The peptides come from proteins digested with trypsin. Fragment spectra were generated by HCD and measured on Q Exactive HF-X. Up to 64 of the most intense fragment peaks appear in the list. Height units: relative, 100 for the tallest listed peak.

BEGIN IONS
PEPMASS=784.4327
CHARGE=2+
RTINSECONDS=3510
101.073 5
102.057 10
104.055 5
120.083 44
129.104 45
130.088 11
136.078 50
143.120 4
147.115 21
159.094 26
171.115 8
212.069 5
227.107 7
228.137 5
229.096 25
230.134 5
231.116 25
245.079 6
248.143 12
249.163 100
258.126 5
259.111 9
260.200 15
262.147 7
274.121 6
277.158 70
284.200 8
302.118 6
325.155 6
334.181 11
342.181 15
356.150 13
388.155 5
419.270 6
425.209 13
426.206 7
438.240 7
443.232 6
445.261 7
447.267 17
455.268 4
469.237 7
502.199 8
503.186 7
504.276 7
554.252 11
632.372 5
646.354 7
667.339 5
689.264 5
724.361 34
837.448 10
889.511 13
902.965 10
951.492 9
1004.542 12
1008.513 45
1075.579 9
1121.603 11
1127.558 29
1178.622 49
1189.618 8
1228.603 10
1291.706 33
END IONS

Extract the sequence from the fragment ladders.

The neutral mass calculated from the precursor m/z 784.4327 and charge 2+ is 1566.851 Da.

y-ion ladder, read starting at the C-terminus, from H2O plus a proton (19.018):
y1 147.115: +128.097 = K
y2 262.147: +115.032 = D
y3 425.209: +163.062 = Y
y4 554.252: +129.043 = E
y5 667.339: +113.087 = L/I
y6 724.361: +57.022 = G
y7 837.448: +113.087 = L/I
y8 951.492: +114.044 = N
y9 1008.513: +57.021 = G
y10 1121.603: +113.090 = L/I
y11 1178.622: +57.019 = G
y12 1291.706: +113.084 = L/I
The whole peptide (MH+) lies 276.15 above the last y ion, matching a gap that could be L/I + Y

b-ion ladder, read starting at the N-terminus, from a single proton (1.007):
b2 277.158: +276.151 = a gap that could be L/I + Y
b4 447.267: +170.109 = a gap that could be A + V, or G + L/I

That gives [276.151]LGLGNLGLEYDK; these steps do not settle the rest. Any L could be I.

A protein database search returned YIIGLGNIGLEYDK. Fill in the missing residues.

276.151 = YI (calculated 276.147)
Calculated mass 1566.829 Da; observed 1566.851 Da.

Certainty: 99%
Fragment assignments:
102.057 imm E
129.104 y(1)-H2O+
130.088 y(1)-NH3+
136.078 imm Y
143.120 int(IG-CO)
147.115 y(1)+
171.115 int(IG)
228.137 int(NI)
249.163 a(2)+
262.147 y(2)+
277.158 b(2)+
284.200 int(IIG)
342.181 int(GLGN)
419.270 a(4)+
425.209 y(3)+
447.267 b(4)+
554.252 y(4)+
646.354 y(12)++
667.339 y(5)+
724.361 y(6)+
837.448 y(7)+
951.492 y(8)+
1008.513 y(9)+
1121.603 y(10)+
1178.622 y(11)+
1291.706 y(12)+